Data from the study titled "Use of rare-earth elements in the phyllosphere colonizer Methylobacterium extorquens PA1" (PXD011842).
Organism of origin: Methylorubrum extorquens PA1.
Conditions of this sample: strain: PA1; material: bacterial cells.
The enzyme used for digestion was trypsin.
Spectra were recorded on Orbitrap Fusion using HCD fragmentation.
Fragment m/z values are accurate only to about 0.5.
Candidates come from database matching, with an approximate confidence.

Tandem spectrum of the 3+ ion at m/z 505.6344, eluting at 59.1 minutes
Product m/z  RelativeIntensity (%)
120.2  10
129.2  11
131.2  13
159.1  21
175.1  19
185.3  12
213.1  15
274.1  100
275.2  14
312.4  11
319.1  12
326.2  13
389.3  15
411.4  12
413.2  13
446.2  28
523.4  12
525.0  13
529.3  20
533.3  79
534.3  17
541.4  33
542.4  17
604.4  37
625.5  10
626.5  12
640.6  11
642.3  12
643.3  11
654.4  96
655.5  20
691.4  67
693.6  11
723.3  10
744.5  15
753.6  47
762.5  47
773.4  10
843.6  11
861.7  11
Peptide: KSVLLLVASASGDVR (very strong)
Calculated monoisotopic mass: 1513.8828 Da
Precursor mass error: -0.9 ppm
Bonds covered: 10 of 14
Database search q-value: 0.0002
Observed mass: 1513.881 Da
What each peak is: [(175.1, "y(1)"), (274.1, "y(2)"), (389.3, "y(3)"), (413.2, "b(8)++"), (446.2, "y(4)"), (523.4, "b(5)-H2O"), (533.3, "y(5)"), (534.3, "y(5) M+1"), (541.4, "b(5)"), (604.4, "y(6)"), (626.5, "a(6)"), (654.4, "b(6)"), (655.5, "b(6) M+1"), (691.4, "y(7)"), (753.6, "b(7)"), (762.5, "y(8)"), (861.7, "y(9)")]